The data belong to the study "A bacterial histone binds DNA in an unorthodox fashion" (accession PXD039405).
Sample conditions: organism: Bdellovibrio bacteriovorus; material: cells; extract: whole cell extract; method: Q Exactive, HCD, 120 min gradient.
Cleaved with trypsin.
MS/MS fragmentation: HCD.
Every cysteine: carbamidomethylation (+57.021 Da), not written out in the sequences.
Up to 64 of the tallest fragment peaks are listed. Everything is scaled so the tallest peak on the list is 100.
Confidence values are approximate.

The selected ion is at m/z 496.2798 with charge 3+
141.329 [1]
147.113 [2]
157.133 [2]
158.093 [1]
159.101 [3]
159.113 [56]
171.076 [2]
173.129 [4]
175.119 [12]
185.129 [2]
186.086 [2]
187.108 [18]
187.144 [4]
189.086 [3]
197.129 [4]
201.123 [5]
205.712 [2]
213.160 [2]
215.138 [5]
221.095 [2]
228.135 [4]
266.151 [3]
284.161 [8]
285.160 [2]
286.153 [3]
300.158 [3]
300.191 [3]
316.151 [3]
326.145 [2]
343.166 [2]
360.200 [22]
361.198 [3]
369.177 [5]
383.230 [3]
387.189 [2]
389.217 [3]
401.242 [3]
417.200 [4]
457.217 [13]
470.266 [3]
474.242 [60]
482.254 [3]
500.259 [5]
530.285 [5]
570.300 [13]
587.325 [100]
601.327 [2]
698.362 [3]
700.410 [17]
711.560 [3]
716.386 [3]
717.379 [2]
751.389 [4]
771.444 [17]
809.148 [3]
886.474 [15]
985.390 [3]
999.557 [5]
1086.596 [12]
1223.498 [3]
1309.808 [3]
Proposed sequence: SVLTSLDAILNGQR
Confidence: 0.99
Alternative assignments: none
Molecular formula: C63H111N19O22
Theoretical neutral mass: 1485.8151 Da
Bonds covered: 11 of 13
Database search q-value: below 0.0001
From protein: D,D-heptose 1,7-bisphosphate phosphatase (hisB, Q6MJ42)
Protein positions: 76-89
Protein's organism: Bdellovibrio bacteriovorus
Neutral mass: 1485.818 Da
Order not fixed by the main ion series: S1-V2, G12-Q13
Interpreted peaks: 175.12 y1+ +R, 360.20 y3+ +GQ, 474.24 y4+ +N, 587.33 y5+ +L, 700.41 y6+ +I, 771.44 y7+ +A, 886.47 y8+ +D, 999.56 y9+ +L, 1086.60 y10+ +S, 187.11 b2+ +SV, 300.19 b3+ +L, 401.24 b4+ +T, 716.39 b7+ +SLD, 158.09 y1-NH3+, 286.15 y2-NH3+, 457.22 y4-NH3+, 570.30 y5-NH3+, 383.23 b4-H2O+, 470.27 b5-H2O+, 159.11 a2+, 157.13 internal-AI-CO, 171.08 internal-TS-H2O, 173.13 internal-SL-CO, 185.13 internal-AI, 186.09 internal-GQ, 187.14 internal-LT-CO, 189.09 internal-TS, 197.13 internal-LT-H2O, 201.12 internal-SL, 213.16 internal-VL, 215.14 internal-LT, 228.14 internal-LN, 316.15 internal-SLD, 387.19 internal-SLDA, 417.20 internal-TSLD